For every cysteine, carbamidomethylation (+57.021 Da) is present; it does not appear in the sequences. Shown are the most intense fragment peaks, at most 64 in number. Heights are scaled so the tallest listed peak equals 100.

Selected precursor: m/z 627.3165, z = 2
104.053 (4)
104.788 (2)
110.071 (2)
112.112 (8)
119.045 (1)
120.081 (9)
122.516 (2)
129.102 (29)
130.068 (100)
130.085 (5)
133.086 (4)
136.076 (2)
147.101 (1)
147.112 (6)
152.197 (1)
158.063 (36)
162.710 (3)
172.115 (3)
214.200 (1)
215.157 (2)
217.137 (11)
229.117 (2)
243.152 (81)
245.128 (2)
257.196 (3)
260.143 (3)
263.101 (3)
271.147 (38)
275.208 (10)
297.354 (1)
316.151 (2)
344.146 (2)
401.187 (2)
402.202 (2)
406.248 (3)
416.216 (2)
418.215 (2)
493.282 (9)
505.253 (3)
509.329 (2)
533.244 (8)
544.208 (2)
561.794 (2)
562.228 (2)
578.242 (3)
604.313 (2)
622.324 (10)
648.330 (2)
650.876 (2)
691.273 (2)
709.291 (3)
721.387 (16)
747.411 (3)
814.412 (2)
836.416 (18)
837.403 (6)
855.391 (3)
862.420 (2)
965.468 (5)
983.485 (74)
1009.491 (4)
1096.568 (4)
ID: [+26.0157]-MIFDVESMKK [fairly high]
Mods: an acetaldehyde adduct on the N-terminus
Theoretical neutral mass: 1252.6196 Da
Error: -0.9 ppm
Matched intensity: 84%
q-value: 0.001
Taxon: Homo sapiens
Observed mass: 1252.618 Da
Residues whose order the peaks leave open: none
Fragment ions:
- y(1), 147.112
- y(2), 275.208
- y(3), 406.248
- y(4), 493.282
- y(5), 622.324
- y(6), 721.387
- y(7), 836.416
- y(8), 983.485
- y(9), 1096.568
- b(1), 158.063
- b(2), 271.147
- b(3), 418.215
- b(4), 533.244
- y(1)-H2O, 129.102
- y(1)-NH3, 130.085
- y(2)-H2O, 257.196
- y(5)-H2O, 604.313
- y(8)-H2O, 965.468
- a(1), 130.068
- a(2), 243.152
- int. VE, 229.117
- int. MK, 260.143
- int. FD, 263.101
- int. VES, 316.151
- int. DVE, 344.146
- imm M, 104.053
- imm F, 120.081

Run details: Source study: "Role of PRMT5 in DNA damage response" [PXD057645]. Sample from Homo sapiens. The sample: treatment: untreated. Protease for the digest: trypsin. Run on Orbitrap Exploris 240, fragmented with HCD.